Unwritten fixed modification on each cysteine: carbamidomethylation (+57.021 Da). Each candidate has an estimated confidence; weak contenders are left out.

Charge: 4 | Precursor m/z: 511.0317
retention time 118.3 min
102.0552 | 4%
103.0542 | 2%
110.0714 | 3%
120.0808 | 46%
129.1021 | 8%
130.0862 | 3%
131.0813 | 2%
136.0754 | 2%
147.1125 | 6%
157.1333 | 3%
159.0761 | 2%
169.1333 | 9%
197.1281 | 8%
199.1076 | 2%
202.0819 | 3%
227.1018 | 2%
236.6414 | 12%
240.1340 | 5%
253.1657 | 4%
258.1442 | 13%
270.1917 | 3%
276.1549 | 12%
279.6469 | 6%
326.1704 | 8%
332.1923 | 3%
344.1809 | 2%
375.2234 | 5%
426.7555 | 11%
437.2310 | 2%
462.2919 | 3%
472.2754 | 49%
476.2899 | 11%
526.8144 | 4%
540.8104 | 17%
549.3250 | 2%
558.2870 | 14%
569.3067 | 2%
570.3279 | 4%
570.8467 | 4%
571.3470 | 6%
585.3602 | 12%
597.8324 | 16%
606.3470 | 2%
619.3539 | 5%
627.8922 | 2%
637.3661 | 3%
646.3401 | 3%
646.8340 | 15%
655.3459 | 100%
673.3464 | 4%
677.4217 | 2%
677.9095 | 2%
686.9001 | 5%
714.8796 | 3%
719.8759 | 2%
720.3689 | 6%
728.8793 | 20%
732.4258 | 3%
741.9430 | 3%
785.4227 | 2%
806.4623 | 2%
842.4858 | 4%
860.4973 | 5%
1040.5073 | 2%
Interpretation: LRPRSIEVENDFLPVEK
Confidence: confident
Mods: none | Chemical formula: C91H149N25O28 | Precursor mass error: -1.3 ppm | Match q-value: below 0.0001 | Taxon: Homo sapiens | Order not shown by the fragments: L1-R2, P3-E7
Ion assignments:
- imm. E, 102.0552
- imm. F, 120.0808
- y1-H2O, 129.1021
- y1-NH3, 130.0862
- y1, 147.1125
- internal-PV-CO, 169.1333
- internal-PV, 197.1281
- y4 2+, 236.6414
- b2-NH3, 253.1657
- y2-H2O, 258.1442
- b2, 270.1917
- y2, 276.1549
- internal-PVE, 326.1704
- y3, 375.2234
- b7 2+, 426.7555
- b11 3+, 437.2310
- y4, 472.2754
- b8 2+, 476.2899
- b9 2+, 540.8104
- y5, 585.3602
- b10 2+, 597.8324
- b11-H2O 2+, 646.3401
- b11-NH3 2+, 646.8340
- b11 2+, 655.3459
- b12-H2O 2+, 719.8759
- b12-NH3 2+, 720.3689
- b12 2+, 728.8793
- y6, 732.4258
- b13 2+, 785.4227

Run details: The sample comes from Homo sapiens. Conditions of this sample: material: brain; extract: sarkosyl-insoluble fraction; clinical group: Parkinson's disease; method: label-free LC-MS/MS, Q Exactive Plus. The digestion used trypsin. How were the ions fragmented? By HCD.